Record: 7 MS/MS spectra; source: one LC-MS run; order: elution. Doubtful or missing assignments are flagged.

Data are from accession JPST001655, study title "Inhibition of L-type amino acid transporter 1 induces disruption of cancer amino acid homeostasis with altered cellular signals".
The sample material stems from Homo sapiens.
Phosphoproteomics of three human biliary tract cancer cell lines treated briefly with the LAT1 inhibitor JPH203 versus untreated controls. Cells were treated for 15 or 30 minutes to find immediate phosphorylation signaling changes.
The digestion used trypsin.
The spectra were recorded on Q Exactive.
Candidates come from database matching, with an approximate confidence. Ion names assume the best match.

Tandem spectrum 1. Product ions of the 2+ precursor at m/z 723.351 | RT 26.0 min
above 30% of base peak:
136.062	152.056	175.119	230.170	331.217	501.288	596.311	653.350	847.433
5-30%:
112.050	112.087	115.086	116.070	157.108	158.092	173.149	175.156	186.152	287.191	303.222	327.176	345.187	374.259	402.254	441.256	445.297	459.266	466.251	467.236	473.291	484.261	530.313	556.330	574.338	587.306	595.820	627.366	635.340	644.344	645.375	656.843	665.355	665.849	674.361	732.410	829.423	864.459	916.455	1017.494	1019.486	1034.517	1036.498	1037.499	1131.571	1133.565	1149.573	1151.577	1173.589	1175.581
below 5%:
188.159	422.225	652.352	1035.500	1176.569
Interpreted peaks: 175.119: y1, 331.217: b1, 402.254: b2, 473.291: b3, 574.338: b4, 645.375: b5, 732.410: b6, 847.433: b7, 157.108: y1-H2O, 158.092: y1-NH3, 501.288: y4-H3PO4, 556.330: b4-H2O, 627.366: b5-H2O, 829.423: b7-H2O, 916.455: b8-H2O, 1017.494: b9-H3PO4, 587.306: b10-H3PO4²⁺, 303.222: a1, 374.259: a2, 445.297: a3, 674.361: p-H3PO4²⁺, 112.087: imm(R-NH3), 230.170: tag ion
Sequences that fit:
- (+229.16)-TAATASDST(+79.97)RR: toss-up
- (+229.16)-TAATASDS(+79.97)TRR: toss-up
The fragments leave the site open.

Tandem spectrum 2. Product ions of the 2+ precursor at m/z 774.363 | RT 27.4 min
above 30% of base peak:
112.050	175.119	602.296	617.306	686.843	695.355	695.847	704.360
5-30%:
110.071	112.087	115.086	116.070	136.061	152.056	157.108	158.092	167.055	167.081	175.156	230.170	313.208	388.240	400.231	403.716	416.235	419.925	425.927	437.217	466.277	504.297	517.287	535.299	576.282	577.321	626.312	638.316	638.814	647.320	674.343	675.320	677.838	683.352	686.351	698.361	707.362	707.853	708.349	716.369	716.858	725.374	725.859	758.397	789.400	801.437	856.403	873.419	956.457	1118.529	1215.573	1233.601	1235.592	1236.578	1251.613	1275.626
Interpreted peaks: 175.119: y1, 416.235: b2, 602.296: b4, 758.397: b5, 873.419: b6, 437.217: b6²⁺, 157.108: y1-H2O, 158.092: y1-NH3, 313.208: y2-H2O, 577.321: y4-H3PO4, 856.403: b6-NH3, 956.457: b7-H3PO4, 1275.626: b9-H3PO4, 638.316: b9-H3PO4²⁺, 388.240: a2, 725.374: p-H3PO4²⁺, 112.087: imm(R-NH3), 230.170: tag ion, 638.814: b9-H3PO4²⁺+i
Sequences that fit:
- (+229.16)-GEADRDT(+79.97)YRR: near certain
Explained intensity: 35%; Residues the ladder does not order: G1-E2, A3-D4, T7-R9

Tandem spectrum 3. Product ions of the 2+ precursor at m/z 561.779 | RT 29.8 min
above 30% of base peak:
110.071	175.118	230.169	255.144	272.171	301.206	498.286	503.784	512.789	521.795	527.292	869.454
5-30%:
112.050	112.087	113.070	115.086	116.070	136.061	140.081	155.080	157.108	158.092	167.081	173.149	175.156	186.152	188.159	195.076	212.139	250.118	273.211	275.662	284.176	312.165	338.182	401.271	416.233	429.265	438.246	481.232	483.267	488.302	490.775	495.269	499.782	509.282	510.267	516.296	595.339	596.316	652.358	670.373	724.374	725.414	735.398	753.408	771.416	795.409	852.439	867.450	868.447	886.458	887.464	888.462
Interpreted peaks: 175.118: y1, 272.171: y2, 527.292: y5, 301.206: b1, 429.265: b2, 157.108: y1-H2O, 158.092: y1-NH3, 255.144: y2-NH3, 509.282: y5-H2O, 510.267: y5-NH3, 596.316: y6-H3PO4, 724.374: y7-H3PO4, 498.286: b3-H3PO4, 595.339: b4-H3PO4, 652.358: b5-H3PO4, 753.408: b6-H3PO4, 273.211: a1, 401.271: a2, 512.789: p-H3PO4²⁺, 155.080: PG internal, 112.087: imm(R-NH3), 230.169: tag ion
Sequences that fit:
- (+229.16)-AQS(+79.97)PGTPR: near certain
Explained intensity: 58%; Residues the ladder does not order: P4-T6

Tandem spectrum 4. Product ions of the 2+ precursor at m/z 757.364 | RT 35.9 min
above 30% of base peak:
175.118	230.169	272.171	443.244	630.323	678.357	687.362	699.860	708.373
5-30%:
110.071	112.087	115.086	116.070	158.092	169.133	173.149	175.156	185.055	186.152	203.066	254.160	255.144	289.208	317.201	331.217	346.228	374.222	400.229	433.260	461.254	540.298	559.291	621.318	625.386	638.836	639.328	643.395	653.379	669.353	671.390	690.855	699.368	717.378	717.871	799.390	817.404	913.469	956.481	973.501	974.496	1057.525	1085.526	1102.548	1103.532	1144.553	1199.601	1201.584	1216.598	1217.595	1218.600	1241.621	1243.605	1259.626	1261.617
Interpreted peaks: 175.118: y1, 331.217: y2, 317.201: b1, 374.222: b2, 461.254: b3, 671.390: b5, 158.092: y1-NH3, 443.244: b3-H2O, 540.298: b4-H2O, 653.379: b5-H2O, 956.481: b8-H3PO4, 1085.526: b9-H3PO4, 1241.621: b10-H3PO4, 621.318: b10-H3PO4²⁺, 289.208: a1, 346.228: a2, 433.260: a3, 643.395: a5, 708.373: p-H3PO4²⁺, 112.087: imm(R-NH3), 230.169: tag ion
Sequences that fit:
- (+229.16)-SGSPISS(+79.97)EERR: toss-up
- (+229.16)-SGSPIS(+79.97)SEERR: toss-up
- (+229.16)-SGS(+79.97)PISSEERR: long shot
The fragments leave the site open.

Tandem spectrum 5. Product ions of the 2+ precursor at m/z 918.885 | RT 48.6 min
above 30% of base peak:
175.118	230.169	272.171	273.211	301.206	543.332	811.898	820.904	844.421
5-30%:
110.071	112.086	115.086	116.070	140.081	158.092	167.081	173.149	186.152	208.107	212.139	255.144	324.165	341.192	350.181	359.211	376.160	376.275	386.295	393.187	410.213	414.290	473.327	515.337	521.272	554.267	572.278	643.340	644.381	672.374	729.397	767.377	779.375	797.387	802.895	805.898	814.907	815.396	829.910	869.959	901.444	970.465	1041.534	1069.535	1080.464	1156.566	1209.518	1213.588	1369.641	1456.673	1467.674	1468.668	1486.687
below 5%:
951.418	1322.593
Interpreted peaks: 175.118: y1, 272.171: y2, 301.206: b1, 414.290: b2, 543.332: b3, 672.374: b4, 729.397: b5, 844.421: b6, 901.444: b7, 158.092: y1-NH3, 255.144: y2-NH3, 341.192: y3-H3PO4, 572.278: y6-H3PO4, 376.160: y7-H2O²⁺, 970.465: b8-H3PO4, 1069.535: b9-H3PO4, 1156.566: b10-H3PO4, 1213.588: b11-H3PO4, 273.211: a1, 386.295: a2, 515.337: a3, 644.381: a4, 112.086: imm(R-NH3), 230.169: tag ion
Sequences that fit:
- (+229.16)-ALEEGDGS(+79.97)VSGSS(+79.97)PR: very likely
Explained intensity: 59%; Residues the ladder does not order: S8-S13

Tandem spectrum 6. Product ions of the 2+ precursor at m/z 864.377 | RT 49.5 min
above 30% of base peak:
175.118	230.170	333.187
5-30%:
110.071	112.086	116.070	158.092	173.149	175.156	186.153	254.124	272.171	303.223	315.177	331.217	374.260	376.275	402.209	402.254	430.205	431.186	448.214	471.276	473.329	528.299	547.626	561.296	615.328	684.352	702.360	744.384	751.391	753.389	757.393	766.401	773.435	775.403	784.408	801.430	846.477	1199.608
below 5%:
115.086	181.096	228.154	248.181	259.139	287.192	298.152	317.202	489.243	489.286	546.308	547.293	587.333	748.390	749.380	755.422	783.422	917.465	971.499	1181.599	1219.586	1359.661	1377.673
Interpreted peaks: 175.118: y1, 333.187: y3, 448.214: y4, 561.296: y5, 331.217: b1, 402.254: b2, 489.286: b3, 546.308: b4, 158.092: y1-NH3, 259.139: y2-NH3, 315.177: y3-H2O, 430.205: y4-H2O, 431.186: y4-NH3, 917.465: y9-H3PO4, 471.276: b3-H2O, 528.299: b4-H2O, 615.328: b5-H3PO4, 702.360: b6-H3PO4, 801.430: b7-H3PO4, 303.223: a1, 374.260: a2, 112.086: imm(R-NH3), 230.170: tag ion
Sequences that fit:
- (+229.16)-TASGS(+79.97)SVTS(+79.97)LDGTR: toss-up
- (+229.16)-TASGS(+79.97)SVT(+79.97)SLDGTR: toss-up
The fragments leave the site open.

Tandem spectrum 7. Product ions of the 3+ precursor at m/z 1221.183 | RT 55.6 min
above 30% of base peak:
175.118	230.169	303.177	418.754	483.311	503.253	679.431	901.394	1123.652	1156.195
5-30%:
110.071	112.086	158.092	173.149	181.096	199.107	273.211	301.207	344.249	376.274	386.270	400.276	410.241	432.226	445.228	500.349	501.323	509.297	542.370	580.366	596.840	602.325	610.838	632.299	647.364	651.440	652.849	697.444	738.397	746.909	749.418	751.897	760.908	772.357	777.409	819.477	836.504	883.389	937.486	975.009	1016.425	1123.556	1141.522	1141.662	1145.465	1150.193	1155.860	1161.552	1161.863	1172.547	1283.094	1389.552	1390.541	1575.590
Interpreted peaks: 175.118: y1, 303.177: y3, 503.253: y5, 632.299: y6, 386.270: b1, 542.370: b2, 158.092: y1-NH3, 772.357: y8-H3PO4, 901.394: y9-H3PO4, 1016.425: y10-H3PO4, 1145.465: y11-H3PO4, 1575.590: y15-H3PO4, 836.504: b6-H3PO4, 418.754: b6-H3PO4²⁺, 610.838: b10-H3PO4²⁺, 1283.094: b22-H3PO4²⁺, 112.086: imm(R-NH3), 230.169: tag ion
Sequences that fit:
- (+229.16)-RRPGAS(+79.97)PTGETPTIEEGEEDEDEAS(+79.97)EAEGAR: near certain
Explained intensity: 37%; Residues the ladder does not order: P3-S25, A27-E28, G29-A30